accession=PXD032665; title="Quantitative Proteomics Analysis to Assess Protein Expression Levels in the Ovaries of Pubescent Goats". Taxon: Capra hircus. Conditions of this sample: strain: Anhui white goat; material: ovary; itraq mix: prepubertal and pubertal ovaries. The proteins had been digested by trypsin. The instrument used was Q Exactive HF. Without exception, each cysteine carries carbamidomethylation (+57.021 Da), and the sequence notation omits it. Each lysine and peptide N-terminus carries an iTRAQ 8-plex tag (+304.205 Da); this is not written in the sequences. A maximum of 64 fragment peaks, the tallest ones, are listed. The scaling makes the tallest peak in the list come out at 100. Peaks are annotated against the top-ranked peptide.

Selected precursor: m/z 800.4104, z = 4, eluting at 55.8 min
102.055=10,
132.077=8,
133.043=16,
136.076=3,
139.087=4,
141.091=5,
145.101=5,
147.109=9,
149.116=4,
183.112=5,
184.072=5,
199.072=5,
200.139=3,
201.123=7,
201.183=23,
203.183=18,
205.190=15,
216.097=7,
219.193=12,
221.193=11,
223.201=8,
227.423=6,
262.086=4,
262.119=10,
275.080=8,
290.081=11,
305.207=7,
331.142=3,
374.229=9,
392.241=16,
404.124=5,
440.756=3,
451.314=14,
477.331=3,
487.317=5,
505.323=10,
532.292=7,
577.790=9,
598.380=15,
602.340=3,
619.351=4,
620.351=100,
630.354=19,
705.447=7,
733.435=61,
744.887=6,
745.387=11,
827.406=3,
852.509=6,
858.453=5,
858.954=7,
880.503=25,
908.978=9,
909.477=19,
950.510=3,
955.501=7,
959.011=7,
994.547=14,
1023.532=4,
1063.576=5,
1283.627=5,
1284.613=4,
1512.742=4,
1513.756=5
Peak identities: 451.314 is y(1) +K | 598.380 is y(2) +F | 630.354 is y(7)^2+ | 744.887 is y(9)^2+ +ND | 858.453 is y(11)^2+ +NL | 908.978 is y(12)^2+ +T | 392.241 is b(1) +S | 505.323 is b(2) +L | 620.351 is b(3) +D | 733.435 is b(4) +L | 880.503 is b(5) +F | 994.547 is b(6) +N | 1283.627 is b(8) +CE | 487.317 is b(2)-H2O | 602.340 is b(3)-H2O | 477.331 is a(2) | 852.509 is a(5) | 183.112 is int. VT-H2O | 201.123 is int. VT | 216.097 is int. TN | 262.086 is int. CE-CO | 262.119 is int. FN | 275.080 is int. NC | 290.081 is int. CE | 404.124 is int. NCE | 102.055 is E immonium | 133.043 is C(cam) immonium | 136.076 is Y immonium | 745.387 is y(9)^2+ isotope | 858.954 is y(11)^2+ isotope | 909.477 is y(12)^2+ isotope
Ranking:
1. SLDLFNCEVTNLNDYRENVFK - 99%
PTMs: only the fixed ones | Elemental formula: C127[13C]14H220N36[15N]2O44S | Neutral mass: 3197.612 Da